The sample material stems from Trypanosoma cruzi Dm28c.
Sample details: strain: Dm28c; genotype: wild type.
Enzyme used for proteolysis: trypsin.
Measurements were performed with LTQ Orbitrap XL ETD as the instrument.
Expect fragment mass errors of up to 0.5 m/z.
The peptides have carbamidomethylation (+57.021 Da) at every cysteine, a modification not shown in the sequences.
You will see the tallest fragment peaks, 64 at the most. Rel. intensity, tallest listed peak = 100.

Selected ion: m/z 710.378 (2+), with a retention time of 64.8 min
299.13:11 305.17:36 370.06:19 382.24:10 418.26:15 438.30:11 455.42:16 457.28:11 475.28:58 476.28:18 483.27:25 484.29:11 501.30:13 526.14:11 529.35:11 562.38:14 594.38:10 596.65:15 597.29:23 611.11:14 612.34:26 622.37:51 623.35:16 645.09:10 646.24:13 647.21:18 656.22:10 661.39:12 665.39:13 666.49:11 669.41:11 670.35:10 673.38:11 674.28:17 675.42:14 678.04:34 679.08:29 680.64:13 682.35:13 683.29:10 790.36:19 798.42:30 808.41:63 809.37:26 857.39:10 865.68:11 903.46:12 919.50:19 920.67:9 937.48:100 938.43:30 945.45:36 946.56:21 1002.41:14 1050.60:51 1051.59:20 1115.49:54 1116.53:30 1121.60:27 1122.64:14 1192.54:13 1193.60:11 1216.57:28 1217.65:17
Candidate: GAVAALEDAFGLTGK
Reliability: 98%
Formula: C63H102N16O21; Bond coverage: 10 of 14; Source protein: Arginase (TCDM_00553, V5C1U3); Measured neutral mass: 1418.741 Da
Fragment assignments: 937.48 (y9+); 808.41 (y8+); 475.28 (y5+); 1115.49 (b12+); 622.37 (y6+); 1050.60 (y10+); 305.17 (y3+); 945.45 (b10+); 1116.53 (b12+ M+1); 938.43 (y9+ M+1); 798.42 (b9+); 1216.57 (b13+); 1121.60 (y11+); 612.34 (b7+); 809.37 (y8+ M+1); 483.27 (b6+); 946.56 (b10+ M+1); 1051.59 (y10+ M+1); 790.36 (y8-H2O+); 370.06 (b5+); 476.28 (y5+ M+1); 1217.65 (b13+ M+1); 623.35 (y6+ M+1); 418.26 (y4+); 1002.41 (b11+); 1122.64 (y11+ M+1); 1192.54 (y12+); 1193.60 (y12+ M+1); 299.13 (b4+); 457.28 (y5-H2O+); 484.29 (b6+ M+1); 594.38 (b7-H2O+)